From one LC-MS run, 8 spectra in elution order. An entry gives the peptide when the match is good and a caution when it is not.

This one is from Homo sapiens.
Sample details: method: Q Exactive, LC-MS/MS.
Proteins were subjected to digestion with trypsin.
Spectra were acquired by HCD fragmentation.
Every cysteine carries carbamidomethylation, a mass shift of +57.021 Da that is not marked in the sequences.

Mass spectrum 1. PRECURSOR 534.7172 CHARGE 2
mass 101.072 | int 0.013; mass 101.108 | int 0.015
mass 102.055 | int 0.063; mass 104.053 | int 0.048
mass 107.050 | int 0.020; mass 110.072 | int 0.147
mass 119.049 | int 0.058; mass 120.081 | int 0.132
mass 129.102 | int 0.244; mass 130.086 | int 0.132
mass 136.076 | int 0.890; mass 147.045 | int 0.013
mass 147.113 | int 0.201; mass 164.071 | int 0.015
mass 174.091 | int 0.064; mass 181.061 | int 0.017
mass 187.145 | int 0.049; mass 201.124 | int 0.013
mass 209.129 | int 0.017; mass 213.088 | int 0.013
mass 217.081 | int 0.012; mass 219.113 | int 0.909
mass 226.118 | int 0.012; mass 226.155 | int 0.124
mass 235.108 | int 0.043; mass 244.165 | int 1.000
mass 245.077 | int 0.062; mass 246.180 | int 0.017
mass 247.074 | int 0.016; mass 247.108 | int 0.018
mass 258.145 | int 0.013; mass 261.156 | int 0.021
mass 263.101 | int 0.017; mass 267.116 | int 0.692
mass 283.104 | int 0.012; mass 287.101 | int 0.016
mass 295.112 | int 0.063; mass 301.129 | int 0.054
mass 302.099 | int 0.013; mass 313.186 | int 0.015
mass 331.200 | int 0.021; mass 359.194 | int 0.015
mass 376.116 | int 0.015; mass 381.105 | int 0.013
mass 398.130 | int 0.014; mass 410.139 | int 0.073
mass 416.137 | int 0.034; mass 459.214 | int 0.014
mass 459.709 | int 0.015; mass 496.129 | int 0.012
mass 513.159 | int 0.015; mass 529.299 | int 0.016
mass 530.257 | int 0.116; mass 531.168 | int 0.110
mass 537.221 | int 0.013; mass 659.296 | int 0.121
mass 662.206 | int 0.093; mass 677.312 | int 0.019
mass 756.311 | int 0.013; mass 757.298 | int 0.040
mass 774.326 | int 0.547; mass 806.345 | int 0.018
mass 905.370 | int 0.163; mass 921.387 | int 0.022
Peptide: YMDEGNDPK
Confidence: 0.99
Calculated mass: 1067.4230 Da | Intensity explained: 69% | Protein's organism: Homo sapiens | Neutral mass: 1067.420 Da | Order not fixed by the main ion series: G5-N6
Explained peaks: 101.108: imm. K, 102.055: imm. E, 104.053: imm. M, 129.102: y1-18, 130.086: y1-17, 136.076: imm. Y, 147.113: y1, 213.088: internal-DP, 217.081: internal-DE-28, 226.155: y2-18, 244.165: y2, 245.077: internal-DE, 247.074: internal-MD, 267.116: a2, 287.101: internal-GND, 295.112: b2, 302.099: internal-DEG, 359.194: y3, 376.116: internal-MDE, 410.139: b3, 530.257: y5, 659.296: y6, 756.311: y7-18, 757.298: y7-17, 774.326: y7, 905.370: y8

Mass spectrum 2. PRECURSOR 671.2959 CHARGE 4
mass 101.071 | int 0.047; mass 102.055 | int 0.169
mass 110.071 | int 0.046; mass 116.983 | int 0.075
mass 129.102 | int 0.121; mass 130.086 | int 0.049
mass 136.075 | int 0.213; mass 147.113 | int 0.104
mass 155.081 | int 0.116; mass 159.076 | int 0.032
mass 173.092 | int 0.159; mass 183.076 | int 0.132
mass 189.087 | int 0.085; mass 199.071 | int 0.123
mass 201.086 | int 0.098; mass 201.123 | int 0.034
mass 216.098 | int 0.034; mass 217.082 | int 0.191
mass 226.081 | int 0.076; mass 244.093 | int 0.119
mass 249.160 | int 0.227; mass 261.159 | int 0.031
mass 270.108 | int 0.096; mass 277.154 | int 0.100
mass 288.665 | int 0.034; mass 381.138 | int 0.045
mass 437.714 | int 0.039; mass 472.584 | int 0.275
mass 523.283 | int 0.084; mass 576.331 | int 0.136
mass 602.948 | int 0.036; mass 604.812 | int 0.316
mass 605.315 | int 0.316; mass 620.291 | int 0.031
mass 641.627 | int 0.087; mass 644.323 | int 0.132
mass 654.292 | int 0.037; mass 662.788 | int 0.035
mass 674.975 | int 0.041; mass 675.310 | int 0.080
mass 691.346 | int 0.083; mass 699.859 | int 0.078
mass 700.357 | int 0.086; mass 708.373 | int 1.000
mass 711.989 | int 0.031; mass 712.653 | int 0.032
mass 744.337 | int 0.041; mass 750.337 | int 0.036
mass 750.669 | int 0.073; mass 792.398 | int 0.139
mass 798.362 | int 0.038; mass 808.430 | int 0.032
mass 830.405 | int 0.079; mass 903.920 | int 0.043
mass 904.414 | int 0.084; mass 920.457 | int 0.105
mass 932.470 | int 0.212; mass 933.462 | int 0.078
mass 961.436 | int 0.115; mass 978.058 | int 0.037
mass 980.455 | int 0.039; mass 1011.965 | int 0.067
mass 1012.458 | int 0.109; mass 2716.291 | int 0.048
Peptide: EASENETDM[Oxidation]EDPREIQTDSWRK
Confidence: 0.99
Calculated mass: 2681.1511 Da | Intensity explained: 61% | Protein's organism: Homo sapiens | Neutral mass: 2681.154 Da | Order not fixed by the main ion series: E1-A2, S3-E6, E10-D11, P12-I15, S19-R21
Explained peaks: 101.071: imm. Q, 102.055: a1, 129.102: y1-18, 130.086: y1-17, 147.113: y1, 159.076: internal-AS, 173.092: a2, 183.076: b2-18, 189.087: internal-SE-28, 199.071: internal-SE-18, 201.086: b2, 216.098: internal-EN-28, 217.082: internal-SE, 226.081: internal-EN-18, 244.093: internal-EN, 270.108: b3-18, 288.665: y4^2, 472.584: y11^3, 576.331: y4, 602.948: y14^3, 674.975: y16^3, 675.310: y16^3 iso1, 691.346: y5, 699.859: y11-17^2, 700.357: y11-17^2 iso1, 708.373: y11^2, 792.398: y6, 830.405: y13^2, 903.920: y14^2, 904.414: y14^2 iso1, 920.457: y7, 961.436: y15^2, 1011.965: y16^2, 1012.458: y16^2 iso1

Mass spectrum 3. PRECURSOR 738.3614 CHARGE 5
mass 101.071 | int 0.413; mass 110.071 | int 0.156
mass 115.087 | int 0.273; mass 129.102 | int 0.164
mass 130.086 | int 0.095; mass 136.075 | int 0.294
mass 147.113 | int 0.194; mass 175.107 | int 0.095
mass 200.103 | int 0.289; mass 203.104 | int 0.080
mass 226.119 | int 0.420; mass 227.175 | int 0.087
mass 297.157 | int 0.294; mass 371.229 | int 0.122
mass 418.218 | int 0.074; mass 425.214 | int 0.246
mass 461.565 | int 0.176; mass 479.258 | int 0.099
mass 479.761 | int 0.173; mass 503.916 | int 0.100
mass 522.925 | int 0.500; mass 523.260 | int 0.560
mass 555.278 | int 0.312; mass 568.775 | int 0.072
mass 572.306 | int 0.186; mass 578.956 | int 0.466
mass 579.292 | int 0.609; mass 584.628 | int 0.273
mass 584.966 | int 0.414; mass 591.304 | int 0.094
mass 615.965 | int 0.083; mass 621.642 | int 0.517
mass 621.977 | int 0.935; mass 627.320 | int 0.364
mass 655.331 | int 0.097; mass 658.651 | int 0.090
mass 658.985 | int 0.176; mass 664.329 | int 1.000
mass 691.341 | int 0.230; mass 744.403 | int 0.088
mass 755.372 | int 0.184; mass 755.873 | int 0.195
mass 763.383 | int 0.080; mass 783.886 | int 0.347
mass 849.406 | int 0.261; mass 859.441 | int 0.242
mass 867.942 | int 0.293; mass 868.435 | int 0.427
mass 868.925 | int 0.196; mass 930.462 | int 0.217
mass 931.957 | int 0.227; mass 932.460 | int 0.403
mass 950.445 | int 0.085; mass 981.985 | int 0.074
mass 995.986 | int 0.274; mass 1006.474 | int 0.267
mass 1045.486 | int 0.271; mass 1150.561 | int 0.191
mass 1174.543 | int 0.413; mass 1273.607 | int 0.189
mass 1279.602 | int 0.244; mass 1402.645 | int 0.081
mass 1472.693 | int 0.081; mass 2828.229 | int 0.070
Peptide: RLRTVDTDSHAEQGPAQQPQAQVEDADAFEHIK
Confidence: 0.99
Calculated mass: 3686.7673 Da | Intensity explained: 71% | Protein's organism: Homo sapiens | Neutral mass: 3686.771 Da | Order not fixed by the main ion series: R1-D6, T7-D8, S9-H10, P19-Q20, A21-Q22, A28-I32
Explained peaks: 101.071: imm. Q, 110.071: imm. H, 129.102: y1-18, 130.086: y1-17, 147.113: y1, 200.103: internal-AQ, 226.119: internal-QP, 297.157: internal-PAQ, 371.229: b6^2, 418.218: b11^3, 425.214: y11^3, 479.258: b8^2, 503.916: b13^3, 522.925: b14^3, 523.260: y9^2, 555.278: b15^3, 578.956: b16^3, 579.292: b16^3 iso1, 591.304: b10^2, 621.642: b17^3, 621.977: b17^3 iso1, 664.329: b18^3, 691.341: b12^2, 744.403: y6, 755.372: b13^2, 755.873: b13^2 iso1, 783.886: b14^2, 849.406: y15^2, 859.441: y7, 867.942: b16^2, 930.462: y8, 931.957: b17^2, 932.460: b17^2 iso1, 995.986: b18^2, 1045.486: y9, 1174.543: y10, 1273.607: y11, 1472.693: y13

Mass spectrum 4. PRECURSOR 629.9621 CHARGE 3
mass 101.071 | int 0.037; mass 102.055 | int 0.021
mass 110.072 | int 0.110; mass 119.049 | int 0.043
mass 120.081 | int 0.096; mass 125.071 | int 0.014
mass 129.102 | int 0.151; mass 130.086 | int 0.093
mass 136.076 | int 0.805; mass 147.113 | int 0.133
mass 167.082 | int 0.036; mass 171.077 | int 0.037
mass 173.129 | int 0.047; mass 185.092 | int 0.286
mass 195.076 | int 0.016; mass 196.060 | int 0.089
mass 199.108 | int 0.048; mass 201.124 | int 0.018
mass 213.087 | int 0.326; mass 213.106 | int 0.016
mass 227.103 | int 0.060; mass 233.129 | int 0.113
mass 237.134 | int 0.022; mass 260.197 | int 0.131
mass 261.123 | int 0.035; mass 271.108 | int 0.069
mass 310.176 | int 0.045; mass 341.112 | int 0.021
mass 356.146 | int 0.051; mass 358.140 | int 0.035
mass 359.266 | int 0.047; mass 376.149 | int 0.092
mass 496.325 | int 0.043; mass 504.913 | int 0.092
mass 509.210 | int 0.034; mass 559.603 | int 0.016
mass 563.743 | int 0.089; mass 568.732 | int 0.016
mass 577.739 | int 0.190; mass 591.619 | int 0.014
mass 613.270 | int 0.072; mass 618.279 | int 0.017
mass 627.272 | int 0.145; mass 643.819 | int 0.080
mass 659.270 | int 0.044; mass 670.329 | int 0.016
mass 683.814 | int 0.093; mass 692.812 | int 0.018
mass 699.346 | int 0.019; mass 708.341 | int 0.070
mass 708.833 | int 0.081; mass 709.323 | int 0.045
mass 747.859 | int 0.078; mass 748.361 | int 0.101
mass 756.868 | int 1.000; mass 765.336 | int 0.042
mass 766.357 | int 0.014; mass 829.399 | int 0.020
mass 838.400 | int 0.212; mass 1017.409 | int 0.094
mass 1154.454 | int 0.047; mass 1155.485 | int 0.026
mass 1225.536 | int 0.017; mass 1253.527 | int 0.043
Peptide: DPYPEEMMRQN[Deamidated]HVLK
Confidence: 0.60
Close rivals: DPYPEEMMRQ[Deamidated]NHVLK (0.35)
Same sequence; the site is what is uncertain.
Protein's organism: Homo sapiens | Neutral mass: 1886.864 Da
Explained peaks, taking the likeliest candidate: 101.071: imm. Q, 102.055: imm. E, 110.072: imm. H, 129.102: y1-18, 130.086: y1-17, 136.076: imm. Y, 147.113: y1, 185.092: a2, 195.076: b2-18, 199.108: internal-PE-28, 213.087: b2, 227.103: internal-PE, 233.129: internal-PY-28, 237.134: internal-HV, 260.197: y2, 261.123: internal-PY, 356.146: internal-PEE, 358.140: b3-18, 359.266: y3, 376.149: b3, 496.325: y4, 504.913: y12^3, 591.619: y14^3, 643.819: y10^2, 708.341: y11^2, 747.859: y12-18^2, 748.361: y12-17^2, 756.868: y12^2, 829.399: y13-18^2, 838.400: y13^2

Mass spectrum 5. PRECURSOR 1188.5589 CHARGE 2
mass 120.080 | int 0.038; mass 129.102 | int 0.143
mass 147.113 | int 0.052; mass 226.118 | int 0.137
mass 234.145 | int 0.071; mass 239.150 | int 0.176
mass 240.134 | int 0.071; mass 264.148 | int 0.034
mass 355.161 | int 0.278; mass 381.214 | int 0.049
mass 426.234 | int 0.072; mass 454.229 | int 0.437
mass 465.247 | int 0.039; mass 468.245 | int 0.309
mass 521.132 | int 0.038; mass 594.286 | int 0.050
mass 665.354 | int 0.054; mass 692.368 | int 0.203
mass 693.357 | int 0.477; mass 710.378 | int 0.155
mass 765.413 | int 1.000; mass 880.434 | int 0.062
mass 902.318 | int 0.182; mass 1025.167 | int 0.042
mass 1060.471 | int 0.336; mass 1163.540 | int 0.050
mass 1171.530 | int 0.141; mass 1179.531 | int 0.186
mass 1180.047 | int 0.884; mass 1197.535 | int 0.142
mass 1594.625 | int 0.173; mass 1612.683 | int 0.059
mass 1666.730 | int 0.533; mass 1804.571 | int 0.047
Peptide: QKPQEVPQEN[Deamidated]GMEDPSISFSK
Confidence: 0.85
Close rivals: QKPQEVPQ[Deamidated]ENGMEDPSISFSK (0.05)
Same sequence; the site is what is uncertain.
Calculated mass: 2375.0951 Da | Intensity explained: 87% | Protein's organism: Homo sapiens | Neutral mass: 2375.103 Da | Order not fixed by the main ion series: Q1-K2, P3-V6, P7-N10, G11-E13, P15-I17
Explained peaks, taking the likeliest candidate: 120.080: imm. F, 129.102: y1-18, 147.113: y1, 226.118: internal-PQ, 234.145: y2, 239.150: b2-18, 240.134: b2-17, 355.161: internal-PQE, 381.214: y3, 454.229: internal-PQEV, 465.247: b4-17, 468.245: y4, 594.286: b5-17, 692.368: b6-18, 693.357: b6-17, 710.378: b6, 765.413: y7, 880.434: y8, 1060.471: y19^2, 1179.531: parent-18^2, 1180.047: parent-17^2, 1197.535: y11, 1666.730: y15

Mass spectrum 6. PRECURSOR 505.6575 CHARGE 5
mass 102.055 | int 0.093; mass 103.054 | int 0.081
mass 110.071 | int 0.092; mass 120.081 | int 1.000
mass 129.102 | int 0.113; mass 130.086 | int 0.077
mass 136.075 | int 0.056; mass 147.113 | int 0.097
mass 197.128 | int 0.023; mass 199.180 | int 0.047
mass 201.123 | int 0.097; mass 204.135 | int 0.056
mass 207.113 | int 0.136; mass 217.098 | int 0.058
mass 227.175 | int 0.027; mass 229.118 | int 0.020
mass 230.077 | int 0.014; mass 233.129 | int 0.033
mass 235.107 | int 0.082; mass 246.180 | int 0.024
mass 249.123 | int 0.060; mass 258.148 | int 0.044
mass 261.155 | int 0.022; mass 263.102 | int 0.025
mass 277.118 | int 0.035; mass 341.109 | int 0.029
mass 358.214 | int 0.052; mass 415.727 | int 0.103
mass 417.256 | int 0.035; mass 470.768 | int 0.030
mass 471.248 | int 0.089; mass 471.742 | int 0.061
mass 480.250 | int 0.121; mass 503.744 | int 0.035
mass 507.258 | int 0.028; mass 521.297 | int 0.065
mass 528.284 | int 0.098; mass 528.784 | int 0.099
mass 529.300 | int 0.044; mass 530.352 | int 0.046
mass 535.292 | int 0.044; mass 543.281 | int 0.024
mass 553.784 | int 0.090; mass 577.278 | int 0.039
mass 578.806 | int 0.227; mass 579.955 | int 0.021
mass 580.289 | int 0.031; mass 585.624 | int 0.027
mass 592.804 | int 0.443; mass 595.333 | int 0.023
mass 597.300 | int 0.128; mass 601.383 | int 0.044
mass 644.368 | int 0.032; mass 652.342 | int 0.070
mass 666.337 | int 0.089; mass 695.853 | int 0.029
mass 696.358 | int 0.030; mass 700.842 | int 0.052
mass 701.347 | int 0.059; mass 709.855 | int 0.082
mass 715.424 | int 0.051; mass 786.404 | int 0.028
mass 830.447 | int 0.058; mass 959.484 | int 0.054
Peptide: DSRAIIRENEFSFEDNAIRGGK
Confidence: 0.99
Calculated mass: 2523.2466 Da | Intensity explained: 72% | Protein's organism: Homo sapiens | Neutral mass: 2523.251 Da | Order not fixed by the main ion series: D1-N9, A17-I18
Explained peaks: 102.055: imm. E, 120.081: imm. F, 129.102: y1-18, 130.086: y1-17, 147.113: y1, 199.180: internal-II-28, 204.135: y2, 207.113: internal-FS-28, 217.098: internal-FS-18, 227.175: internal-II, 230.077: internal-DN, 235.107: internal-FS, 249.123: internal-EF-28, 261.155: y3, 277.118: internal-EF, 358.214: y7^2, 415.727: y8^2, 417.256: y4, 471.248: y9-18^2, 480.250: y9^2, 528.284: b9^2, 528.784: b9^2 iso1, 553.784: y10^2, 592.804: b10^2, 597.300: y11^2, 601.383: y6, 666.337: b11^2, 700.842: b12-18^2, 701.347: b12-17^2, 709.855: b12^2, 715.424: y7, 830.447: y8, 959.484: y9

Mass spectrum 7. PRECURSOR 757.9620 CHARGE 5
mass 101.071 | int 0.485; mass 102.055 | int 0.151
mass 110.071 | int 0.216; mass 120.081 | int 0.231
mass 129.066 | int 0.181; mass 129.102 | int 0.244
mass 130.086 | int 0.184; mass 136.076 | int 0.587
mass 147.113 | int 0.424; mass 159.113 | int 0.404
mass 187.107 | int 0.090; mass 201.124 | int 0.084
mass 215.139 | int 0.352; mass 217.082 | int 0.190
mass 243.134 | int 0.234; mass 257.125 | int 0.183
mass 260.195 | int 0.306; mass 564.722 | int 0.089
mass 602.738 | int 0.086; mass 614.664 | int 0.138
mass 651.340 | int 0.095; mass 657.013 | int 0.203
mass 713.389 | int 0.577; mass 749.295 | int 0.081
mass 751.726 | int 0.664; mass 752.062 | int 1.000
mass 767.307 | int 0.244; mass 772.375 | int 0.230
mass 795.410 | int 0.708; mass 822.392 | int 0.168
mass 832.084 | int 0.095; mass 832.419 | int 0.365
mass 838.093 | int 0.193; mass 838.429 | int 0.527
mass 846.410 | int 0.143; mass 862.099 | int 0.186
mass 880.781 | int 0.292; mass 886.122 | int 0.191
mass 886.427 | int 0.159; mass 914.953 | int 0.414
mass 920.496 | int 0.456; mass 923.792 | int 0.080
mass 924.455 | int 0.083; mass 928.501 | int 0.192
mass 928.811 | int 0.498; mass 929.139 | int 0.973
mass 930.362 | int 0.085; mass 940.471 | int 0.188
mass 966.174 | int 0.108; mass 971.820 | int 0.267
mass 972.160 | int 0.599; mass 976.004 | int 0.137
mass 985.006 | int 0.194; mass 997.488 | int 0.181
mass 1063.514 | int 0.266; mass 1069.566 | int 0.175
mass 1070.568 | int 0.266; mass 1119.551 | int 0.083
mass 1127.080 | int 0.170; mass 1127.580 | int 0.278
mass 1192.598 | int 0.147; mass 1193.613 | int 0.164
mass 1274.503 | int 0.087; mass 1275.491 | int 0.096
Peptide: DNQHQGSYSEGAQMN[Deamidated]GIQPEEIGRLREEIEELK
Confidence: 0.80
Close rivals: DNQHQGSYSEGAQMNGIQ[Deamidated]PEEIGRLREEIEELK (0.10)
Same sequence; the site is what is uncertain.
Protein's organism: Homo sapiens | Neutral mass: 3784.774 Da
Explained peaks, taking the likeliest candidate: 101.071: imm. Q, 102.055: imm. E, 110.071: imm. H, 129.102: y1-18, 130.086: y1-17, 136.076: imm. Y, 147.113: y1, 257.125: internal-GAQ, 260.195: y2, 564.722: b10-18^2, 713.389: y18^3, 749.295: b7-18, 751.726: y19^3, 752.062: y19^3 iso1, 767.307: b7, 795.410: y20^3, 838.093: y21^3, 838.429: y21^3 iso1, 880.781: y23^3, 920.496: y15^2, 923.792: y24^3, 930.362: b8, 976.004: y16-17^2, 1069.566: y18^2, 1127.080: y19^2, 1127.580: y19^2 iso1, 1192.598: y20^2, 1274.503: b12

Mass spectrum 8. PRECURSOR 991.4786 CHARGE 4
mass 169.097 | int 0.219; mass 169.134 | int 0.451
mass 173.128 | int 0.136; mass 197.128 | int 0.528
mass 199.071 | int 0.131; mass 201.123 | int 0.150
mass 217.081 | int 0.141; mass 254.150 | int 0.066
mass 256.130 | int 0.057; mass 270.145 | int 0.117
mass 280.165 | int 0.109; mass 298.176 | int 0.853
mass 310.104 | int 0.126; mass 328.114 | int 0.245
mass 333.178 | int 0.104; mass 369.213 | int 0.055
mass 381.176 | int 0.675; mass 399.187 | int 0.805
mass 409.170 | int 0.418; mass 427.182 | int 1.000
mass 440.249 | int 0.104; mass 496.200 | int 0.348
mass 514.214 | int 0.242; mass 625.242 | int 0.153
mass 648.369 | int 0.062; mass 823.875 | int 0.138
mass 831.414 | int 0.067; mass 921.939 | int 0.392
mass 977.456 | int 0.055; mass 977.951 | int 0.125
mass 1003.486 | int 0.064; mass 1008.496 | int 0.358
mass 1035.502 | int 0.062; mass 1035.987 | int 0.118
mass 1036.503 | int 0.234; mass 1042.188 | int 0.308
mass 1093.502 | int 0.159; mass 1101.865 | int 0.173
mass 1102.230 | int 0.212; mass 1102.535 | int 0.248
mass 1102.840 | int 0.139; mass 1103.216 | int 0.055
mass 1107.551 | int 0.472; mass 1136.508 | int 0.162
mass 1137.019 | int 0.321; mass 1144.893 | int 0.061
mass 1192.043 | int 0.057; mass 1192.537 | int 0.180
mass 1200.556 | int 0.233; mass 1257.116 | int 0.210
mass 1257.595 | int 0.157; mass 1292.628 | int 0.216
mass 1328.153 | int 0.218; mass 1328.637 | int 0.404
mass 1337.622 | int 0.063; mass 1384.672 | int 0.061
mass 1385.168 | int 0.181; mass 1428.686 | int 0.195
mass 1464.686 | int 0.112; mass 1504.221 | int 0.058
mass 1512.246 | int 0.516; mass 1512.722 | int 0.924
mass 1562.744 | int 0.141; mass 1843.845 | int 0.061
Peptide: [Gln->pyro-Glu]-QDTVSEPVTPASLAALQSDVQPVGHDYVEEVRNDEGK
Confidence: 0.90
Calculated mass: 3961.8817 Da | Intensity explained: 71% | Protein's organism: Homo sapiens | Neutral mass: 3961.885 Da | Order not fixed by the main ion series: Q1-T3, P7-V8, P10-S12, S18-D19, V20-Q21, P22-V23, G24-D26, Y27-D34, E35-K37
Explained peaks: 169.097: internal-PA, 169.134: internal-PV-28, 173.128: internal-TV-28, 197.128: internal-PV, 199.071: a2, 201.123: internal-TV, 217.081: internal-DT, 254.150: internal-PVG, 256.130: internal-PAS, 270.145: internal-TPA, 280.165: internal-PVT-18, 298.176: internal-PVT, 310.104: b3-18, 328.114: b3, 333.178: y3, 369.213: internal-VTPA, 399.187: a4, 409.170: b4-18, 427.182: b4, 440.249: internal-PASLA, 496.200: b5-18, 514.214: b5, 625.242: b6-18, 823.875: y14^2, 921.939: y16^2, 977.456: y17-17^2, 977.951: y17-17^2 iso1, 1008.496: y28^3, 1035.502: y18^2, 1042.188: y29^3, 1107.551: y31^3, 1136.508: y20^2, 1137.019: y20^2 iso1, 1192.043: y21-17^2, 1200.556: y21^2, 1257.116: y22^2, 1292.628: y23^2, 1328.153: y24^2, 1337.622: y11, 1384.672: y25^2, 1385.168: y25^2 iso1, 1512.246: y28^2, 1562.744: y29^2